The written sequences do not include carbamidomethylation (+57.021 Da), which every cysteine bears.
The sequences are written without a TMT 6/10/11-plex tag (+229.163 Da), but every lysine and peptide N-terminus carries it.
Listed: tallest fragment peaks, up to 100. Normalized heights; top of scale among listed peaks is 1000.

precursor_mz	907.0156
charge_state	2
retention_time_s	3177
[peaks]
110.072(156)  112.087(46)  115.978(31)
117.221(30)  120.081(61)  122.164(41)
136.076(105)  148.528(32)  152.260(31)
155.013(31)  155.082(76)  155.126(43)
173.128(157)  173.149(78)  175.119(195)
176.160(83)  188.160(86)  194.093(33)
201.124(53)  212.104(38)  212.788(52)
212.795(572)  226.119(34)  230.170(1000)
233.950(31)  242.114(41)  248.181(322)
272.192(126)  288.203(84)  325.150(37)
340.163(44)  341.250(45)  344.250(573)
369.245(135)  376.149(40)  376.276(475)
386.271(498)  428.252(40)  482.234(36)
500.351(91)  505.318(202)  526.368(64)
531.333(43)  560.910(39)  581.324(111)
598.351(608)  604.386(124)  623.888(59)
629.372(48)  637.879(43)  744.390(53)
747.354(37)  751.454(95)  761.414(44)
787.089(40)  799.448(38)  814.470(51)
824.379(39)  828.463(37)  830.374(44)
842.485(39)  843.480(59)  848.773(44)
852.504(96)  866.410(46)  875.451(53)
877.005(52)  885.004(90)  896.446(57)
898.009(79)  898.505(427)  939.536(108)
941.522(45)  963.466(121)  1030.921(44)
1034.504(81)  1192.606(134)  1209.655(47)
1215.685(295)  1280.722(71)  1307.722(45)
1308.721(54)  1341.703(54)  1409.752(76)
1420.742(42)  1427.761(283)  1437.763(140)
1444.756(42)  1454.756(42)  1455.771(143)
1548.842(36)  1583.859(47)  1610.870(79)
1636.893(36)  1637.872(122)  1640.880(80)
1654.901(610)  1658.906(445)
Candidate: RPDYISTFVEK [very high, 99%]
PTMs: only the fixed ones | Calculated monoisotopic mass: 1812.0187 Da | Mass error: -1.1 ppm | Matched intensity: 44% | Cleavages seen: 9 of 10 | Observed mass: 1812.017 Da | Residues the ladder does not order: P2-D3
Peak labels: 112.09 = immonium R-NH3, 120.08 = immonium F, 136.08 = immonium Y, 230.17 = cleaved tag, 376.15 = int(PDY), 376.28 = y_1, 386.27 = b_1, 505.32 = y_2, 581.32 = b_3-NH3, 598.35 = b_3, 604.39 = y_3, 744.39 = b_4-NH3, 751.45 = y_4, 761.41 = b_4, 852.50 = y_5, 898.01 = precursor-H2O++, 898.51 = precursor-NH3++, 939.54 = y_6, 1209.66 = b_8, 1215.69 = y_8, 1280.72 = a_9, 1308.72 = b_9, 1409.75 = y_10-H2O, 1420.74 = b_10-NH3, 1427.76 = y_10, 1437.76 = b_10

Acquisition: Sample from Synechococcus elongatus PCC 7942 = FACHB-805. Conditions of this sample: strain: PCC 7942; method: TMT labelling, nanoLC-MS/MS Q Exactive HF-X, HCD DDA; mixed conditions: uninduced, 2 h induced, 4 h induced degron system (3 replicates each). Digestion of the proteins employed trypsin.